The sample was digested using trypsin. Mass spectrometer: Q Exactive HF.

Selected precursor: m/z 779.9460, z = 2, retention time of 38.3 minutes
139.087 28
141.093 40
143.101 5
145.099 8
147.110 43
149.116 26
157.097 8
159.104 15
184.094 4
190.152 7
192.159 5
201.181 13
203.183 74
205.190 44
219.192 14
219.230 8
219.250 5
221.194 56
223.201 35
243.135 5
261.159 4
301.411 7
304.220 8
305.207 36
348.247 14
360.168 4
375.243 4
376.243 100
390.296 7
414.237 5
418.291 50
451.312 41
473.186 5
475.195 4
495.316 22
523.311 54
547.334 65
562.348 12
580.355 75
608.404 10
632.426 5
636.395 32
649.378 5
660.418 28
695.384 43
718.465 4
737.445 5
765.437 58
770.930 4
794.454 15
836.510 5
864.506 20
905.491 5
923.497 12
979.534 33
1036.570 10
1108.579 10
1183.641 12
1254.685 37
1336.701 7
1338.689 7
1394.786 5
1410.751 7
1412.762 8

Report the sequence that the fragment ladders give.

Precursor: m/z 779.9460; charge: 2+; neutral mass: 1557.877 Da.

Reading the y ions from the C-terminus, with water plus a proton (19.018) as the start:
y1 451.312: +432.294 = K(+304.21)
y2 580.355: +129.043 = E
y3 695.384: +115.029 = maybe D
y4 794.454: +99.070 = V
y5 923.497: +129.043 = E
y6 1036.570: +113.073 = L/I
y7 1183.641: +147.071 = F
From the end of the y ladder to the whole peptide (MH+): 375.24 = A with the terminal +304.21

b series from the N-terminal end, starting value H+ (1.007):
b1 376.243: +375.236 = A with the terminal +304.21
b2 523.311: +147.068 = F
b3 636.395: +113.084 = L/I
b4 765.437: +129.042 = E
b5 864.506: +99.069 = V
b6 979.534: +115.028 = maybe D
b7 1108.579: +129.045 = E
Gap from the last b ion to MH+ - H2O: 432.30 = K(+304.21)

From these steps alone: (itraq8)-AFLEV<115.028>EK(itraq8). Read L as L or I.

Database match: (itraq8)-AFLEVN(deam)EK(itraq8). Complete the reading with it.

N(deam) weighs 115.027, for the gap of 115.028.
Calculated mass 1557.886 Da; observed 1557.877 Da.

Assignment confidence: almost certain
Explained peaks: [(451.312, "y(1)"), (580.355, "y(2)"), (695.384, "y(3)"), (794.454, "y(4)"), (923.497, "y(5)"), (1036.570, "y(6)"), (1183.641, "y(7)"), (376.243, "b(1)"), (523.311, "b(2)"), (636.395, "b(3)"), (765.437, "b(4)"), (864.506, "b(5)"), (979.534, "b(6)"), (1108.579, "b(7)"), (562.348, "y(2)-H2O"), (905.491, "y(5)-H2O"), (348.247, "a(1)"), (495.316, "a(2)"), (608.404, "a(3)"), (737.445, "a(4)"), (836.510, "a(5)"), (770.930, "prec-H2O 2+"), (261.159, "internal FL"), (473.186, "internal EVN(deam)E")]